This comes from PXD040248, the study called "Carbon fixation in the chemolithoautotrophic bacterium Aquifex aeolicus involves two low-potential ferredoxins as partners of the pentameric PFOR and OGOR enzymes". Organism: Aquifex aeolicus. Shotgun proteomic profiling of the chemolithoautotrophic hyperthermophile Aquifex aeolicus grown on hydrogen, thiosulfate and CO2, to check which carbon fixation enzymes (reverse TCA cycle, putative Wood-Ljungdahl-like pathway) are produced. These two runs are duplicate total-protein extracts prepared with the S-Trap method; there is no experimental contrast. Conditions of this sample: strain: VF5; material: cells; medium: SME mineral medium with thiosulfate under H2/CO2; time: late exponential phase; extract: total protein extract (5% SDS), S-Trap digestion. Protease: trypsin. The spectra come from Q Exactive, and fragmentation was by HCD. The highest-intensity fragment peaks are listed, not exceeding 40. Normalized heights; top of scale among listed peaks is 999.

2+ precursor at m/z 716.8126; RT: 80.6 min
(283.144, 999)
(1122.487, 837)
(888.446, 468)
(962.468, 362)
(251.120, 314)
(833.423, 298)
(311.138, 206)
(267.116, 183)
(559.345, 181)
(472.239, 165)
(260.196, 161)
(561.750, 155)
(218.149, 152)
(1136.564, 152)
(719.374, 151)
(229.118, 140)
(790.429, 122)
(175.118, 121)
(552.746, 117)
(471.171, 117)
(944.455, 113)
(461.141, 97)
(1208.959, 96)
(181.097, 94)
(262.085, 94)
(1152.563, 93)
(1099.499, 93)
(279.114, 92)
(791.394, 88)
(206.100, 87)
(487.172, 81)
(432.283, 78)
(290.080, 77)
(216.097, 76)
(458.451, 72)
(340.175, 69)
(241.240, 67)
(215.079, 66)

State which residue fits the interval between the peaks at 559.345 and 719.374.
The observed gap, 160.029, agrees with the residue mass of cysteine (C) with carbamidomethylation, 160.031.

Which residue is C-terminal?
Residue: lysine (K).

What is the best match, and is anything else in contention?
FYC[+57.0215]ENC[+57.0215]GEIIK
Conf.: 99%

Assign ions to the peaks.
260.20 -> y2, 559.35 -> y5, 719.37 -> y6, 833.42 -> y7, 962.47 -> y8, 1122.49 -> y9, 561.75 -> y9++, 311.14 -> b2, 471.17 -> b3, 944.46 -> y8-H2O, 552.75 -> y9-H2O++, 283.14 -> a2, 262.09 -> int. C[+57.0215]E-CO, 290.08 -> int. C[+57.0215]E

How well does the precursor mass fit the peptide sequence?
Calculated m/z 716.8154 implies an error of -3.9 ppm.